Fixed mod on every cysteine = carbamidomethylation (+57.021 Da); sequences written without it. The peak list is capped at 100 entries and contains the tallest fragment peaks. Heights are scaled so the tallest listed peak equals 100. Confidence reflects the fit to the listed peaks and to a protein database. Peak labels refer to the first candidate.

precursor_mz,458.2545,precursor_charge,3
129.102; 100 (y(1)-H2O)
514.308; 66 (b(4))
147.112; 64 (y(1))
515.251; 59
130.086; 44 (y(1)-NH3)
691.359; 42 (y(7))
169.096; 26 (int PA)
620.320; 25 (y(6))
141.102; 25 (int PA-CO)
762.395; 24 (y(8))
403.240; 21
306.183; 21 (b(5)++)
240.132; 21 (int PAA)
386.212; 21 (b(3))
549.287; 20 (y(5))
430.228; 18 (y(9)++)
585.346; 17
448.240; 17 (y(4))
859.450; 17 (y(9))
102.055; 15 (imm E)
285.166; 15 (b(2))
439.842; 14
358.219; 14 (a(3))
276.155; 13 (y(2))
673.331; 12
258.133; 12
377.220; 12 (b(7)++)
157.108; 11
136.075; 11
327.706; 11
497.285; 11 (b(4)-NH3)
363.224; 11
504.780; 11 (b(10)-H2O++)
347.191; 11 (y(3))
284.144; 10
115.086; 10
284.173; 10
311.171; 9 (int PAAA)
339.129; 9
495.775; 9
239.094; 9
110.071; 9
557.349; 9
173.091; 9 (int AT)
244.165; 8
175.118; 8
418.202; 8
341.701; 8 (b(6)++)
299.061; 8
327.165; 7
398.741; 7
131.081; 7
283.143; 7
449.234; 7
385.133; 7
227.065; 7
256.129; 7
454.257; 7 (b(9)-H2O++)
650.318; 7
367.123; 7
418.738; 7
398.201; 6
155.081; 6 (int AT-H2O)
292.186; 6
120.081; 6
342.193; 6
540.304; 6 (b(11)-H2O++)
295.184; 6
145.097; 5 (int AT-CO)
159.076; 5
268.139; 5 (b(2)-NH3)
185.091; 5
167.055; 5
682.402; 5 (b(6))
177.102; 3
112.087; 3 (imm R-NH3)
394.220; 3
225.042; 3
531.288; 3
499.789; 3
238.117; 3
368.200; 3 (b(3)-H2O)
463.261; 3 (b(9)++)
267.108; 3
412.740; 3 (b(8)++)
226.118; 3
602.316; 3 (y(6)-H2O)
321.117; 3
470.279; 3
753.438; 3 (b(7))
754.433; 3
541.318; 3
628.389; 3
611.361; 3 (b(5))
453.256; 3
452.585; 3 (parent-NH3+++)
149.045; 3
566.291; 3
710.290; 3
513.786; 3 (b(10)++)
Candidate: RQTKPAAATTAEK, probability 0.99
Explained intensity: 61%
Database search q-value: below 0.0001
Residues whose order the peaks leave open: R1-Q2

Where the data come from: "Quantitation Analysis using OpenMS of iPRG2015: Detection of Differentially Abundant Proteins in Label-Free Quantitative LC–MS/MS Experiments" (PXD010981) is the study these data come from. The biological material was derived from Saccharomyces cerevisiae. Benchmark study testing how statistical analysis affects the detection of differentially abundant proteins in label-free LC-MS/MS. Four samples with a constant yeast tryptic digest background were spiked with six proteins at different known amounts, and each sample was analysed in three acquisitions. This project holds the OpenMS analysis exported to mzTab. Sample conditions: strain: S288c (ATCC 204508); material: tryptic digest of whole cells with spiked-in protein digests; spike-in mixture: sample 1. The protease here was trypsin. Acquisition: HCD on Q Exactive.